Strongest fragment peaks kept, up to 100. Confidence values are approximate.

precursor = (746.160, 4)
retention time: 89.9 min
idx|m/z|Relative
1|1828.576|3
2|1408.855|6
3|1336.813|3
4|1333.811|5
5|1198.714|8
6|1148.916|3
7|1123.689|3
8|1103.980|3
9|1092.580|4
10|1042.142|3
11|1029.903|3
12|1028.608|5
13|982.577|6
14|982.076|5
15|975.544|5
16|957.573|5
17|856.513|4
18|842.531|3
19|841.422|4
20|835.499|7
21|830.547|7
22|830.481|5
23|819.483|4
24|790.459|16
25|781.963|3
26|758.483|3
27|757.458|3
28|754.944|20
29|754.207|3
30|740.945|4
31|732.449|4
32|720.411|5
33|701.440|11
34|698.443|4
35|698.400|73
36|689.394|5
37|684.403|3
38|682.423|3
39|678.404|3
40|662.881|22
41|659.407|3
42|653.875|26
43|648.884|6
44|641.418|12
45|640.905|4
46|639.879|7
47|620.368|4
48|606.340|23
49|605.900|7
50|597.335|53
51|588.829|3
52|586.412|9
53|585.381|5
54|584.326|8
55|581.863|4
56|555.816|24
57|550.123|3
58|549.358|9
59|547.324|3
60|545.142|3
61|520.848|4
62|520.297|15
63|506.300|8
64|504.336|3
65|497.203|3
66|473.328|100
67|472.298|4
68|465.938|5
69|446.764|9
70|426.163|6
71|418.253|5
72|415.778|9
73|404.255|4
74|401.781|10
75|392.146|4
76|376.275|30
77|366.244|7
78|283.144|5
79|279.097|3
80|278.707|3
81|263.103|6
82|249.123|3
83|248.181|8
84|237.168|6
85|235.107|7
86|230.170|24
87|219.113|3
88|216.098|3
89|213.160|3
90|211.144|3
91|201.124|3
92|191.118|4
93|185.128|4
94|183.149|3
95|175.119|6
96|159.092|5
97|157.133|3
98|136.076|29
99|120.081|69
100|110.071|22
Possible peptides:
- [TMT6plex]-AGLVAGHGFATLALAFYDFEDLPK[TMT6plex]: 99%
Calculated mass: 2980.6104 Da | Explained intensity: 71% | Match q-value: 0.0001 | Source protein: Peroxisomal succinyl-coenzyme A thioesterase (Acot4, Q8BWN8) | Taxon: Mus musculus
Explained peaks: 110.071: imm(H) | 120.081: imm(F) | 136.076: imm(Y) | 157.133: int(LA-CO) | 183.149: int(LP-CO) | 185.128: int(LA) | 191.118: int(FA-CO) | 211.144: int(LP) | 213.160: int(LV) | 219.113: int(FA) | 230.170: intact tag | 235.107: int(DF-CO) | 237.168: y2(2+) | 263.103: int(DF) | 279.097: int(YD) | 376.275: y1 | 392.146: int(DFE) | 418.253: b7(2+) | 426.163: int(FYD) | 446.764: b8(2+) | 473.328: y2 | 497.203: int(AFYD) | 520.297: b9(2+) | 555.816: b10(2+) | 586.412: y3 | 597.335: b11-H2O(2+) | 606.340: b11(2+) | 641.418: b5 | 653.875: b12-H2O(2+) | 662.881: b12(2+) | 689.394: b13-H2O(2+) | 698.400: b13(2+) | 698.443: b6 | 701.440: y4 | 754.944: b14(2+) | 790.459: b15(2+) | 830.481: y5 | 835.499: b7 | 1092.580: y7

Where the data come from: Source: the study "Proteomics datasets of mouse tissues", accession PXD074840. The sample analysed here came from Mus musculus. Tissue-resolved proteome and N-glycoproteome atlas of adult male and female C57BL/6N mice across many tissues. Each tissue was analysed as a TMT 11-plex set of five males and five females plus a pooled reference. Sample conditions: strain: C57BL/6N; sex: male and female mixed in TMT set. Proteolysis: trypsin. The peptide ions were fragmented by HCD; the mass spectrometer was Orbitrap Exploris 240.